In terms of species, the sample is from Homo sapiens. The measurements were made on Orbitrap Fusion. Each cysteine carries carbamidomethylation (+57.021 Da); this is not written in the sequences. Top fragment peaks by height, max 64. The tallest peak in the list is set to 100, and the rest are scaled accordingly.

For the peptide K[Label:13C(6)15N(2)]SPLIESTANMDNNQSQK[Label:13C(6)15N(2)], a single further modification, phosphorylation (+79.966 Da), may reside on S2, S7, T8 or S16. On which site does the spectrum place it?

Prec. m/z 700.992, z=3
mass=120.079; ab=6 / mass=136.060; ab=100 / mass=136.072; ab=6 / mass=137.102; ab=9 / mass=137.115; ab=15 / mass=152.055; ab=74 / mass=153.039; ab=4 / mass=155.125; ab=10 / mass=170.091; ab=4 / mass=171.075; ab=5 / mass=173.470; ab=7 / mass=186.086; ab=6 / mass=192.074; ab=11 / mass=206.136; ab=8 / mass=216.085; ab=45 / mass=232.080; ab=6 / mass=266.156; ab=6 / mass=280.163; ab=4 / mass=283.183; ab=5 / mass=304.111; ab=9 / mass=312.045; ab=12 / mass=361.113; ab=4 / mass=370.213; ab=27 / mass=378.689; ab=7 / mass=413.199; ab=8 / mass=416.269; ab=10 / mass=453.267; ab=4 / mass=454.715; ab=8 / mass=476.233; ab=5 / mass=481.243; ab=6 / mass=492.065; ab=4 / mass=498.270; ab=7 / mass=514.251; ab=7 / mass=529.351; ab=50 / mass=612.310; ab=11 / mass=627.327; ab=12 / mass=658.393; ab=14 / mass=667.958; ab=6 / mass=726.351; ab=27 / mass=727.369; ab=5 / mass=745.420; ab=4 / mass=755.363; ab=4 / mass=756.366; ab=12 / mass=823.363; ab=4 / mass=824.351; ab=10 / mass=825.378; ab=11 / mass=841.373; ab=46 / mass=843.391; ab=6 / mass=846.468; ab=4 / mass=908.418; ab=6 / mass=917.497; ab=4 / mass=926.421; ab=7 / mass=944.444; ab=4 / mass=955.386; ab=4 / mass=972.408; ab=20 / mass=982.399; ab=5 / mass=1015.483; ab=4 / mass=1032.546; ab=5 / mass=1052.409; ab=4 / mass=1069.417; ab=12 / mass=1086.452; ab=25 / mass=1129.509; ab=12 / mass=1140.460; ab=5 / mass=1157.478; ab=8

Modification site S2, peptide K[Label:13C(6)15N(2)]S[Phospho]PLIESTANMDNNQSQK[Label:13C(6)15N(2)]. b2 at 304.111, b5 at 627.327 and b6 at 756.366 can be explained by S2 but not by S7. The modification must be on S2, not on T8, to fit b2 at 304.111, b5 at 627.327 and b6 at 756.366. It is S2, and not S16, that fits y3 at 370.213, y6 at 726.351 and y7 at 841.373.

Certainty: secure, 99%
What each peak is: 155.13 y1 +K[Label:13C(6)15N(2)] | 283.18 y2 +Q | 370.21 y3 +S | 498.27 y4 +Q | 612.31 y5 +N | 726.35 y6 +N | 841.37 y7 +D | 972.41 y8 +M | 1086.45 y9 +N | 1157.48 y10 +A | 304.11 b2 +K[Label:13C(6)15N(2)]S[Phospho] | 514.25 b4 +PL | 627.33 b5 +I | 756.37 b6 +E | 378.69 b6^2 | 843.39 b7 +S | 944.44 b8 +T | 1015.48 b9 +A | 1129.51 b10 +N | 137.12 y1-H2O | 266.16 y2-NH3 | 481.24 y4-NH3 | 823.36 y7-H2O | 824.35 y7-NH3 | 955.39 y8-NH3 | 1069.42 y9-NH3 | 1140.46 y10-NH3 | 206.14 b2-H3PO4 | 416.27 b4-H3PO4 | 529.35 b5-H3PO4 | 658.39 b6-H3PO4 | 745.42 b7-H3PO4 | 825.38 b7-H2O | 413.20 b7-H2O^2 | 846.47 b8-H3PO4 | 926.42 b8-H2O | 917.50 b9-H3PO4 | 186.09 int(AN) | 361.11 int(NMD) | 453.27 int(PLIE)